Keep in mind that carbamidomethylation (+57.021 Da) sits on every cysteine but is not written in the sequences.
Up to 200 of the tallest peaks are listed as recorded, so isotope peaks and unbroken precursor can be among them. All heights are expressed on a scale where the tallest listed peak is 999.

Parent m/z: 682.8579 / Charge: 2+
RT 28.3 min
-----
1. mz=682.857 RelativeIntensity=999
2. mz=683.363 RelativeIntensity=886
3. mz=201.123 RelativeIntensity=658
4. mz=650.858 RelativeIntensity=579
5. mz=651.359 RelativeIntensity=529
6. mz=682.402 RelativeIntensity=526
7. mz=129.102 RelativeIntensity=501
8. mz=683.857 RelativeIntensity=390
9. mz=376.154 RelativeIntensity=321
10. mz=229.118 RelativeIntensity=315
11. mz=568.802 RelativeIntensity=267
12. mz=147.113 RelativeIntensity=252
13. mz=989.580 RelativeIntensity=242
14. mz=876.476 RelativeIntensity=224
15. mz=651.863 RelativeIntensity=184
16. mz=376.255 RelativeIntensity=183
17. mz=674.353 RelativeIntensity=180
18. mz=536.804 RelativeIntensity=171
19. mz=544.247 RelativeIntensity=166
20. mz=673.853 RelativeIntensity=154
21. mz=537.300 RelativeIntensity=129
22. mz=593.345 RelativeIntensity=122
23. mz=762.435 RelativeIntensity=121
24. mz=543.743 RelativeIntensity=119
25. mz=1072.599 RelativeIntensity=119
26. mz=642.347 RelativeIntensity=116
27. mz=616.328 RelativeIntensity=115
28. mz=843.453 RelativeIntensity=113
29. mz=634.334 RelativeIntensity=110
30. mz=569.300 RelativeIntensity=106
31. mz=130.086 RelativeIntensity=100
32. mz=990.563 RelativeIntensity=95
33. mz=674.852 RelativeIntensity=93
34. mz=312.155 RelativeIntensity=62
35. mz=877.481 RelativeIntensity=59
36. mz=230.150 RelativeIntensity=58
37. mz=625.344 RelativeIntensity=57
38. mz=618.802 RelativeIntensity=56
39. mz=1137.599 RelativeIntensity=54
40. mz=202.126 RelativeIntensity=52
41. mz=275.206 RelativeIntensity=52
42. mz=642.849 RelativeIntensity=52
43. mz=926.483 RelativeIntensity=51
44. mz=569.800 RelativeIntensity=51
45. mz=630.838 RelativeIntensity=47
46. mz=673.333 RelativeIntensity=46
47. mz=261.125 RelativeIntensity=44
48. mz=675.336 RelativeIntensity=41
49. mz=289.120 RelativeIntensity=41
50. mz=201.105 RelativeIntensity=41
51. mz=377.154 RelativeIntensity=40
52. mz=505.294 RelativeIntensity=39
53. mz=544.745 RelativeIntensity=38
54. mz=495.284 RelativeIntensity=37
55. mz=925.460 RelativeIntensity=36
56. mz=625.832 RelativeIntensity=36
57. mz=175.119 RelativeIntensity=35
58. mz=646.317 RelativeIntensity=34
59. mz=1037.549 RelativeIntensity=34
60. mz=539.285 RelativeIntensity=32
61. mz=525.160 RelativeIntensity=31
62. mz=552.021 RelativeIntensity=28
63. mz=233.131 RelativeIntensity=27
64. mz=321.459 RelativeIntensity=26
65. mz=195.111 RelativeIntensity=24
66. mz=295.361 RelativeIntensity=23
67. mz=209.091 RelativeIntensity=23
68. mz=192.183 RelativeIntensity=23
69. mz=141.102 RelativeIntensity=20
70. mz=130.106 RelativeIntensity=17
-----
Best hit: DIM(ox)LNKEETKK (0.99)
Calculated monoisotopic mass: 1363.7017 Da | Explained intensity: 76% | Bonds covered: 10 of 10 | Protein match: CD40 ligand (CD40LG, P29965) | Observed mass: 1363.701 Da
Peak annotations: 147.113: y1, 275.206: y2, 376.255: y3, 505.294: y4, 634.334: y5, 762.435: y6, 876.476: y7, 495.284: y8²⁺, 568.802: y9²⁺, 625.344: y10²⁺, 229.118: b2, 376.154: b3, 129.102: y1-H2O, 130.086: y1-NH3, 616.328: y5-H2O, 1072.599: y9-CH4SO, 536.804: y9-CH4SO²⁺, 593.345: y10-CH4SO²⁺, 312.155: b3-CH4SO, 539.285: b5-CH4SO, 925.460: b8-CH4SO, 201.123: a2, 650.858: precursor-CH4SO²⁺, 673.853: precursor-H2O²⁺, 682.857: precursor²⁺, 230.150: int. TK, 233.131: int. IM(ox)-CO, 261.125: int. IM(ox), 130.106: y1-H2O iso1, 202.126: a2 iso1, 377.154: b3 iso1, 537.300: y9-CH4SO²⁺ iso1, 569.300: y9²⁺ iso1, 569.800: y9²⁺ iso2, 651.359: precursor-CH4SO²⁺ iso1, 651.863: precursor-CH4SO²⁺ iso2, 674.353: precursor-H2O²⁺ iso1, 674.852: precursor-H2O²⁺ iso2, 683.363: precursor²⁺ iso1, 877.481: y7 iso1

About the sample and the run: The sample was obtained from Homo sapiens. Digestion enzyme: trypsin. Spectra were acquired by HCD fragmentation.